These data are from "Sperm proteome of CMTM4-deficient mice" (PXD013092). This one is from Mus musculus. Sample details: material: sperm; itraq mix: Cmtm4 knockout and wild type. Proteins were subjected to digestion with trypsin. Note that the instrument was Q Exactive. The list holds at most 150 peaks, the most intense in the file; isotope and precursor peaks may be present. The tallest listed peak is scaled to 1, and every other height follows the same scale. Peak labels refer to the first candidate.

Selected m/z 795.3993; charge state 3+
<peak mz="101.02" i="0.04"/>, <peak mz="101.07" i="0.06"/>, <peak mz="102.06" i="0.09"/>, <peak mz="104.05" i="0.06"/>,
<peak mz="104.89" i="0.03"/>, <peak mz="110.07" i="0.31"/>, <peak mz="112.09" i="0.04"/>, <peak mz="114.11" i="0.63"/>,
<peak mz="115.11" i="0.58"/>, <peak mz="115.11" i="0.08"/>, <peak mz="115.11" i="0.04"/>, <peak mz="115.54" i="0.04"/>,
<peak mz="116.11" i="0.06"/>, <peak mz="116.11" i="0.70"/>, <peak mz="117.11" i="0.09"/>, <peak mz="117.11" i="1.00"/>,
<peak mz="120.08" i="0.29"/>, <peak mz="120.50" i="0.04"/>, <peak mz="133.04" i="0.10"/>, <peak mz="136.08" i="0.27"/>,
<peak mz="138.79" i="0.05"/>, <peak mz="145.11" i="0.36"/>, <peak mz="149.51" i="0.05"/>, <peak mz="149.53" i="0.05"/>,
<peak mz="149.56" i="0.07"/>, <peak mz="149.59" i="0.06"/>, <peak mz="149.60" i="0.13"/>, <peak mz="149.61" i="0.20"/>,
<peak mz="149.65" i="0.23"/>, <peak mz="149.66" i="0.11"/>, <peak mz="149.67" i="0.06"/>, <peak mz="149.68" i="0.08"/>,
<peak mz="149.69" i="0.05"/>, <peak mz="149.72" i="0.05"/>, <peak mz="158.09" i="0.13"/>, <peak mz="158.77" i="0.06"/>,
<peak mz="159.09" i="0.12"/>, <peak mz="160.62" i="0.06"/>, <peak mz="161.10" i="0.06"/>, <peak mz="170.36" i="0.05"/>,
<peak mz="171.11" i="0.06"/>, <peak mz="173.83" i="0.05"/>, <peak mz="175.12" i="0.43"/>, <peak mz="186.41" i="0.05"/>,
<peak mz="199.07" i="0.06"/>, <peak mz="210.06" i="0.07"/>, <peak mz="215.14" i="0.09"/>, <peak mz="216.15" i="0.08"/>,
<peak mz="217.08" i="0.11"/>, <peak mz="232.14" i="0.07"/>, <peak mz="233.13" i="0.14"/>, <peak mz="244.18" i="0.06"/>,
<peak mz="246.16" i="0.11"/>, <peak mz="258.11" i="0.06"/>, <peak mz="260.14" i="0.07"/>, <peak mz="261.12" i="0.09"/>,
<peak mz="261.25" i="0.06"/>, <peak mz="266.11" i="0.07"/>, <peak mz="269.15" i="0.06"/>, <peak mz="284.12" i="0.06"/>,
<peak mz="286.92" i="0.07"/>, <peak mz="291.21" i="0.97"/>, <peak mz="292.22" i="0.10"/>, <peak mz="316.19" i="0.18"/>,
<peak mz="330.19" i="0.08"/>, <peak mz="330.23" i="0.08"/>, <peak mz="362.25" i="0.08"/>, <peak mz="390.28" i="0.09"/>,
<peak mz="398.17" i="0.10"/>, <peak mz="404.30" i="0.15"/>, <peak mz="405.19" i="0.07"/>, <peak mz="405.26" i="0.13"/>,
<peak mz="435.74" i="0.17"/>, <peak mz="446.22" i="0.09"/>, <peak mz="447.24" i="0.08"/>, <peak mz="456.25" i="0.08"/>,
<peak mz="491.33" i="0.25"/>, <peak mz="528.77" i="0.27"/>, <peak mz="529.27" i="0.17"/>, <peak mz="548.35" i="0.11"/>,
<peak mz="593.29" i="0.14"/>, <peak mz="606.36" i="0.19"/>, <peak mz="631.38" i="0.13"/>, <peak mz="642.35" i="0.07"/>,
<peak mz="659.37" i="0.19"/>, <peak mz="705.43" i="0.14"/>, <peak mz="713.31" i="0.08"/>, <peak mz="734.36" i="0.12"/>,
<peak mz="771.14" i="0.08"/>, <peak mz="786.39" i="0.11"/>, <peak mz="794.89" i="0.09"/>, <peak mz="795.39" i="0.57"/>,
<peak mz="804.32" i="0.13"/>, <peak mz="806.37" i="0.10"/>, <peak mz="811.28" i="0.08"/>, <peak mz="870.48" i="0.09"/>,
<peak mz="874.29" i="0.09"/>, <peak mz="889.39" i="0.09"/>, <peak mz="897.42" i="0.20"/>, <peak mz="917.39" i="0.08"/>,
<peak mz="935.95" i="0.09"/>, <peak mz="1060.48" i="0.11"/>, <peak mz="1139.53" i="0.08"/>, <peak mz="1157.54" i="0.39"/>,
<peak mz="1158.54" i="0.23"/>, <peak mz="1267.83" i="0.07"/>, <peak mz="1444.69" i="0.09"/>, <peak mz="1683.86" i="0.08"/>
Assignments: y1 = 291.21, y2 = 404.30, y3 = 491.33, y4 = 606.36, y5 = 705.43, b4 = 659.37, b4^2 = 330.19, b6 = 870.48, b6^2 = 435.74, b8^2 = 528.77, b9^2 = 593.29, y13-NH3^2 = 806.37, b4-NH3 = 642.35, a4 = 631.38, internal-PNAD = 398.17, E immonium = 102.06, M immonium = 104.05, R-NH3 immonium = 112.09, F immonium = 120.08, tag ion = 145.11, reporter = 114.11, reporter = 115.11, reporter = 115.11, reporter = 115.11, reporter = 116.11, reporter = 116.11, reporter = 117.11, reporter = 117.11, y1 isotope = 292.22, b8^2 isotope = 529.27
Best match: [iTRAQ4plex]-RNPFPNADESEMFVDSIK[iTRAQ4plex]
Confidence: very strong
Modified residues: an iTRAQ 4-plex tag on the N-terminus and an iTRAQ 4-plex tag on K18
Monoisotopic mass: 2383.1722 Da
Precursor mass error: +1.6 ppm
Explained intensity: 47%
Cleavages seen: 9 of 17